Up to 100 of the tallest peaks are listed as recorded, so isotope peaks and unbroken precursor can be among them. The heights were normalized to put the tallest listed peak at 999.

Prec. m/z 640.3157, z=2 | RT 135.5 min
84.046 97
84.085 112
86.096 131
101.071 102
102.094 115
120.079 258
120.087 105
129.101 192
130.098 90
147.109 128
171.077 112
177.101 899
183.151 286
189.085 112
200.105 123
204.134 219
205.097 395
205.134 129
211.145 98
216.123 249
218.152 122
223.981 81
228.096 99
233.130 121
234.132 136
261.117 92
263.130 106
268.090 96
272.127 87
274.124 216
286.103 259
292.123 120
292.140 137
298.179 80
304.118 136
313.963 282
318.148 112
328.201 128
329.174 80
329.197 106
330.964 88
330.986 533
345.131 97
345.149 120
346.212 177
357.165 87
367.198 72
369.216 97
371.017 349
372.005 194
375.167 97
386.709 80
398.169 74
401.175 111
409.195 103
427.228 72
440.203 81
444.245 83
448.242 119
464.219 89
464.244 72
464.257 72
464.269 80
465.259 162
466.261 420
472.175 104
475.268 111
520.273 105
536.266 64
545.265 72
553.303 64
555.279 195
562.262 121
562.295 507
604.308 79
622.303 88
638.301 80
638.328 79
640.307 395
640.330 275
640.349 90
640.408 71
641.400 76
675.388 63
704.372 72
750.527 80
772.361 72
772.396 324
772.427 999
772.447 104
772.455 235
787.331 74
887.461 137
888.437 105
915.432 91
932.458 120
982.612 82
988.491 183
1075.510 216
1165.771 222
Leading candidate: GFSTDPISEQAK
Reliability: 0.99
Alternatives: none
Mods: none | Elemental formula: C55H86N14O21 | Error: +6.0 ppm | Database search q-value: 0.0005 | Measured neutral mass: 1278.617 Da | Residues whose order the peaks leave open: G1-F2
Matched peaks: 147.109 (y1) | 218.152 (y2) | 346.212 (y3) | 475.268 (y4) | 562.295 (y5) | 675.388 (y6) | 772.427 (y7) | 386.709 (y7^2) | 887.461 (y8) | 444.245 (y8^2) | 988.491 (y9) | 1075.510 (y10) | 205.097 (b2) | 292.123 (b3) | 129.101 (y1-H2O) | 328.201 (y3-H2O) | 329.174 (y3-NH3) | 545.265 (y5-NH3) | 274.124 (b3-H2O) | 375.167 (b4-H2O) | 787.331 (b8-H2O) | 177.101 (a2) | 286.103 (int(STD-H2O)) | 298.179 (int(PIS)) | 304.118 (int(STD)) | 345.149 (int(SEQ)) | 401.175 (int(STDP)) | 427.228 (int(TDPI)) | 555.279 (int(PISEQ)) | 84.046 (Imm-E-H2O) | 84.085 (Imm-K-NH3) | 86.096 (Imm-L/I) | 101.071 (Imm-Q) | 120.079 (Imm-F)

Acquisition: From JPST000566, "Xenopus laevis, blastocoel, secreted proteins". Taxonomy: Xenopus laevis. Enzyme used for proteolysis: trypsin.